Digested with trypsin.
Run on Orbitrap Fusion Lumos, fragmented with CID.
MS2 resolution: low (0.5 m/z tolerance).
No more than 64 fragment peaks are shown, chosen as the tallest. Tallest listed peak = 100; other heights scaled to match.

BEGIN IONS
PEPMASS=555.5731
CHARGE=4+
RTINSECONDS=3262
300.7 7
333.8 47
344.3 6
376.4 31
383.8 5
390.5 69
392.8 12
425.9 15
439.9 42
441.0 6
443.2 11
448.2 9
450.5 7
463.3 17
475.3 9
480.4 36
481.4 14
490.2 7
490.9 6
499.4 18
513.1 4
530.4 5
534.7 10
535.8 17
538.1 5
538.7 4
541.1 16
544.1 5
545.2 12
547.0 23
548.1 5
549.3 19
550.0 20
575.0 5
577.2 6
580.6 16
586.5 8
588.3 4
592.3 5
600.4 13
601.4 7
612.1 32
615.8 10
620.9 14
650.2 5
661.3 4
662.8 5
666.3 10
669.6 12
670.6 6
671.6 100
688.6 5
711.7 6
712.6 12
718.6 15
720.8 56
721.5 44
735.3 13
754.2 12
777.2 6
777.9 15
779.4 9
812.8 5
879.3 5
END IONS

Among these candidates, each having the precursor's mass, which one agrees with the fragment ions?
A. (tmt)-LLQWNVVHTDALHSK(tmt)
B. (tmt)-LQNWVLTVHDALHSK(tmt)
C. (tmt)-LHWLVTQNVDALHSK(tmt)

C, (tmt)-LHWLVTQNVDALHSK(tmt). The counts of b and y ions that match are 14 for A, 13 for B and 26 for C.

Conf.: 0.99
Marked peaks:
333.8  b3²⁺ or y7³⁺
376.4  y1
390.5  b4²⁺
392.8  y5²⁺
439.9  b5²⁺
448.2  y10³⁺
463.3  y2
480.4  b2
481.4  b2 isotope
586.5  b13³⁺
600.4  y3
620.9  y9²⁺
666.3  b3
671.6  y10²⁺
718.6  b10²⁺
720.8  y11²⁺
754.2  b11²⁺
777.9  y12²⁺
779.4  b4
879.3  b13²⁺